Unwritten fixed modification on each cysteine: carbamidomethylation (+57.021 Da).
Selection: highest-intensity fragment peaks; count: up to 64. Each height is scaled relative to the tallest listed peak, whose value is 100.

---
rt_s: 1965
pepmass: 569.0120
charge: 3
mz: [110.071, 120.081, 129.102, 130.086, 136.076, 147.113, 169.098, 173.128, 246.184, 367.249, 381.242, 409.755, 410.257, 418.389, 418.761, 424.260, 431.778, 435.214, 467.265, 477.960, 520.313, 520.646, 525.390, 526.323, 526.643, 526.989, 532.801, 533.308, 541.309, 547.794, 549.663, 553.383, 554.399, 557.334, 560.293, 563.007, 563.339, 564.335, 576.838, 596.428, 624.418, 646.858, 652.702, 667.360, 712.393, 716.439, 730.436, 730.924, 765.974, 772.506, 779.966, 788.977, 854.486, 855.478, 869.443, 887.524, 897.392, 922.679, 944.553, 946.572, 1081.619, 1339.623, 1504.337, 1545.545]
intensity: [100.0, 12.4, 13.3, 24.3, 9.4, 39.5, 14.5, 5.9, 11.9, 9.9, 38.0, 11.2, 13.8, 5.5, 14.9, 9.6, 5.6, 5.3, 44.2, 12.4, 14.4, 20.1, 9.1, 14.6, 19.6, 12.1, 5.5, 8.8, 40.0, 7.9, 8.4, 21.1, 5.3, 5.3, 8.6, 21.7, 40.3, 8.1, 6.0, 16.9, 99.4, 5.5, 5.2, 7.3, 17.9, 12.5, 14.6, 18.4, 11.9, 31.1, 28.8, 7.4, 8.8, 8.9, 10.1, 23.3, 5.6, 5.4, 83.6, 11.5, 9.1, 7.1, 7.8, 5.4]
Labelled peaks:
147.113 → y1+ +K
246.184 → y2+ +V
772.506 → y7+
887.524 → y8+ +N(deam)
944.553 → y9+ +G
1081.619 → y10+ +H
541.309 → y10++
576.838 → y11++ +A
553.383 → b5+
624.418 → b6+ +A
381.242 → b7++ +H
409.755 → b8++ +G
467.265 → b9++ +N(deam)
730.436 → b14++
779.966 → b15++ +V
129.102 → y1-H2O+
130.086 → y1-NH3+
532.801 → y10-NH3++
716.439 → y14-H2O++
765.974 → y15-H2O++
120.081 → b2-NH3++
525.390 → a5+
596.428 → a6+
563.007 → parent-H2O+++
563.339 → parent-NH3+++
110.071 → imm H
Top candidate: RVLIAAHGN(deam)SLRGIVK
Certainty: 90%
PTMs: deamidation on N9; Formula: C75H133N25O20; Calculated monoisotopic mass: 1704.0159 Da; Precursor error: -1.0 ppm; Share of listed intensity explained: 67%; Residues whose order the peaks leave open: R1-A5, S10-I14

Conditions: Source species: Homo sapiens. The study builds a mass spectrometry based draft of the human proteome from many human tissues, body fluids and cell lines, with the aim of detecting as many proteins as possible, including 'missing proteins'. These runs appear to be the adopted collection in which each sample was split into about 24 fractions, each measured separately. Protease used: trypsin. Tandem mass spectra were obtained by HCD.